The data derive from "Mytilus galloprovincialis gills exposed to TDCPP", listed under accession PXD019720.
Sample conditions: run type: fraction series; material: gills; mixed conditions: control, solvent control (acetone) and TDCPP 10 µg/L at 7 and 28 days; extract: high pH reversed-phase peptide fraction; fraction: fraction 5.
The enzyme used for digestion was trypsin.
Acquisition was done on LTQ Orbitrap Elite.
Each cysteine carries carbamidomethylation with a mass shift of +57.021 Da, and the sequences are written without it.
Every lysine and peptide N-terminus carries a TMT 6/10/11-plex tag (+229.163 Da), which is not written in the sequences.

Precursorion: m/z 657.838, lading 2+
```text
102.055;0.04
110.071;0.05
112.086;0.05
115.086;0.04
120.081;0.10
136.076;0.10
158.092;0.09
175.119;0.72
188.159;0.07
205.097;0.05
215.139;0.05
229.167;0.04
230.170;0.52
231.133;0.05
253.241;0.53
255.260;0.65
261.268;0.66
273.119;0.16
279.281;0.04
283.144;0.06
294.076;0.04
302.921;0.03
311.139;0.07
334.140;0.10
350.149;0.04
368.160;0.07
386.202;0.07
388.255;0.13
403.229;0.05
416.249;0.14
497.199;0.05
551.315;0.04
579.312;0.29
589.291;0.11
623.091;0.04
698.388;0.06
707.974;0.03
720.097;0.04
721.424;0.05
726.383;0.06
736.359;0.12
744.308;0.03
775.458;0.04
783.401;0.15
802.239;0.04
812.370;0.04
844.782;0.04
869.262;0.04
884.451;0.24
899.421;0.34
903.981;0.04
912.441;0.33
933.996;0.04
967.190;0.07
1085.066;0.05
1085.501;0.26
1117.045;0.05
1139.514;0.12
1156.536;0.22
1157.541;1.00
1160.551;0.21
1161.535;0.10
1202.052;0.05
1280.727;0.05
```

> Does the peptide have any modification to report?
No, none to report.

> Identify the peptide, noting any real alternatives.
* WYFGEIDR 99%

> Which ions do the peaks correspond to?
  175.119 y1 +R
  403.229 y3 +ID
  589.291 y5 +GE
  736.359 y6 +F
  899.421 y7 +Y
  416.249 b1 +W
  579.312 b2 +Y
  726.383 b3 +F
  783.401 b4 +G
  912.441 b5 +E
  158.092 y1-17
  273.119 y2-17
  386.202 y3-17
  388.255 a1
  551.315 a2
  698.388 a3
  884.451 a5
  334.140 internal FGE
  368.160 internal YFG
  497.199 internal YFGE
  102.055 imm E
  112.086 imm R-17
  120.081 imm F
  136.076 imm Y
  230.170 whole tag